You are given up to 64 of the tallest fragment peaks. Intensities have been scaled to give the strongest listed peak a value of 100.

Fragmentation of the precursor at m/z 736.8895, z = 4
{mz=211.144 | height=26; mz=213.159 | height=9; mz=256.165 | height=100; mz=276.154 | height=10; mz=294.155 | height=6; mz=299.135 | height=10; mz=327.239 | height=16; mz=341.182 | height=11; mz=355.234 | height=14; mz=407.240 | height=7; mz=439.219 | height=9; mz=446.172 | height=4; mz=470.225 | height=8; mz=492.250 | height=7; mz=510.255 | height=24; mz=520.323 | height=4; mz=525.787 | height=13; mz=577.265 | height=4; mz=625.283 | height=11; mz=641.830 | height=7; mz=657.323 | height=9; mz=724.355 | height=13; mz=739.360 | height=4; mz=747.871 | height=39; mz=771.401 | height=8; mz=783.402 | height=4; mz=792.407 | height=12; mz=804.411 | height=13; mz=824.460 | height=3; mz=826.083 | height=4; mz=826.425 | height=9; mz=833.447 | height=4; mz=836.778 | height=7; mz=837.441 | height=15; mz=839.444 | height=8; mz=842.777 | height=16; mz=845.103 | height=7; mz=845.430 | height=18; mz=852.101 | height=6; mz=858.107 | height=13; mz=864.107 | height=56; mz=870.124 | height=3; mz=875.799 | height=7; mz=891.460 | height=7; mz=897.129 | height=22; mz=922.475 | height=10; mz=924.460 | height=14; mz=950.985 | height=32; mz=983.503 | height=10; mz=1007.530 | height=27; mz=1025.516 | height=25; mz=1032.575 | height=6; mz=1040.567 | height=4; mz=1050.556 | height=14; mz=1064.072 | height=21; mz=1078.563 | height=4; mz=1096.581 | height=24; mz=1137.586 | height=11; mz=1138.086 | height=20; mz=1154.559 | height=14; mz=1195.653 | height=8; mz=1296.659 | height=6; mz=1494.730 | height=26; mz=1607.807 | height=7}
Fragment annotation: 276.154 y2 | 439.219 y3 | 510.255 y4 | 625.283 y5 | 724.355 y6 | 837.441 y7 | 924.460 y8 | 1025.516 y9 | 1154.559 y10 | 641.830 y11++ | 1494.730 y13 | 747.871 y13++ | 1607.807 y14 | 804.411 y14++ | 922.475 y16++ | 950.985 y17++ | 1007.530 y18++ | 1064.072 y19++ | 1137.586 y20++ | 792.407 y21+++ | 845.103 y23+++ | 864.107 y24+++ | 897.129 y25+++ | 256.165 b3 | 355.234 b4 | 492.250 y4-H2O | 739.360 y13-NH3++ | 845.430 y15-NH3++ | 327.239 a4 | 211.144 internal-LP | 213.159 internal-LV | 294.155 internal-GHV | 341.182 internal-PDK | 407.240 internal-IGHV | 470.225 internal-PDKE | 1138.086 y20++ 13C
Sequences that fit:
#1 AALVGGTTM[+15.9949]IIGHVLPDKETSLVDAYEK (prob. 99%)
Monoisotopic mass: 2943.5263 Da; Matched intensity: 75%; Backbone bonds with an ion: 21 of 27; Source protein: Dihydropyrimidinase-related protein 5 (DPYSL5, Q9BPU6); Precursor neutral mass: 2943.529 Da; Stretches of unproven order: A1-L3, G6-T7, H13-V14, P16-D17, E27-K28

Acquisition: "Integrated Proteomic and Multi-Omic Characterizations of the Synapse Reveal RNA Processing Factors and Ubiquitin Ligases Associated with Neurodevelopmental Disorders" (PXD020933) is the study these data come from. The study's record names Homo sapiens and Mus musculus. The proteins underwent trypsin digestion. Fragmentation: HCD; instrument: Q Exactive.